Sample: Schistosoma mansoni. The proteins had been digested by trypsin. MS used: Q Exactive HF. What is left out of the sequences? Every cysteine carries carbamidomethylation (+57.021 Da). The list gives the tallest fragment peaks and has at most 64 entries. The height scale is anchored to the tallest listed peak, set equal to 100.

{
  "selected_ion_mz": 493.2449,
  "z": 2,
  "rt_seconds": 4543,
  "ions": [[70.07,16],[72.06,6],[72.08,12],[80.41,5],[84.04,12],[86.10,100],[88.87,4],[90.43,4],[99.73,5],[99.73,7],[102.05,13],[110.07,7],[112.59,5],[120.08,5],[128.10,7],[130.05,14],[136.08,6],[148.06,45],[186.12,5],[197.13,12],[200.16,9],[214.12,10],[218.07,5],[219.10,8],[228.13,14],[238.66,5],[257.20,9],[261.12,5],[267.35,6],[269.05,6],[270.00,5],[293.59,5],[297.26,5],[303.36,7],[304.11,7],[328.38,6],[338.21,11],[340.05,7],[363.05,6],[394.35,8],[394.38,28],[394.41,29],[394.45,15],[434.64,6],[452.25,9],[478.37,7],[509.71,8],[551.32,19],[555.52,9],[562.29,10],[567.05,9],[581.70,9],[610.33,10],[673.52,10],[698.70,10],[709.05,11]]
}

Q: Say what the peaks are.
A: 72.08 [immonium V]; 84.04 [a1]; 86.10 [immonium L/I]; 102.05 [immonium E]; 130.05 [y1-H2O]; 148.06 [y1]; 197.13 [a2]; 219.10 [y2]; 338.21 [b3]; 452.25 [b4]; 551.32 [b5]

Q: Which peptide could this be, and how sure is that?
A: [-17.0265]-QIINVESAE - 99%

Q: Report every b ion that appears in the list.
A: b3, b4 and b5.

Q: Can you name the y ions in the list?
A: y1 and y2.